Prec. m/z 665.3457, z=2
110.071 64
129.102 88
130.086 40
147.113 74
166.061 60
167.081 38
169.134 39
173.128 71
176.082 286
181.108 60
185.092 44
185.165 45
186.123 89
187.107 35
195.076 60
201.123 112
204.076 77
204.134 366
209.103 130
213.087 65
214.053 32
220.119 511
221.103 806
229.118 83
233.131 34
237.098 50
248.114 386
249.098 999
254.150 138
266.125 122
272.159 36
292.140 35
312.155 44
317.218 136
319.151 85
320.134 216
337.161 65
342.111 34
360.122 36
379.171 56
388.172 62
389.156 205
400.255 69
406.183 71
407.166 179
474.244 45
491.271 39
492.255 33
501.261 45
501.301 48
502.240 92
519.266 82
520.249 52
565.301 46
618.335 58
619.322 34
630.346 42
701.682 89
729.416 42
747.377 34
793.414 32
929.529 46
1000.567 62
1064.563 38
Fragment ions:
y1	147.113
y2	204.134
y3	317.218
y5	565.301
y7	793.414
y10	1064.563
b2	266.125
b3	337.161
y1-H2O	129.102
y1-NH3	130.086
y2-H2O	186.123
y2-NH3	187.107
y4-CH4SO	400.255
y5-CH4SO	501.301
y6-CH4SO	630.346
y7-CH4SO	729.416
y9-CH4SO	929.529
y10-CH4SO	1000.567
b2-H2O	248.114
b2-NH3	249.098
b3-H2O	319.151
b3-NH3	320.134
b4-H2O	406.183
b4-NH3	407.166
b5-H2O	519.266
b5-NH3	520.249
b6-H2O	618.335
b6-NH3	619.322
b7-H2O	747.377
int. SL-CO	173.128
int. HA-CO	181.108
int. SL	201.123
int. HA	209.103
int. VE	229.118
int. ASL-H2O	254.150
int. ASL	272.159
Imm-H	110.071
Possible sequences: {"QHASLVETM(+15.99)LGK": "near certain, 99%"}
Molecular formula: C56H96N16O19S
Calculated monoisotopic mass: 1328.6758 Da
Explained intensity: 59%
Backbone bonds with an ion: 7 of 11
Measured neutral mass: 1328.677 Da
Stretches of unproven order: Q1-H2, S4-L5, V6-E7, T8-M9

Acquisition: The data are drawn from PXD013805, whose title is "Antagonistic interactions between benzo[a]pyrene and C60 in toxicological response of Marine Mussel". The sample analysed here came from Mytilus galloprovincialis. Digestion protease: trypsin. Recorded on LTQ Orbitrap Velos.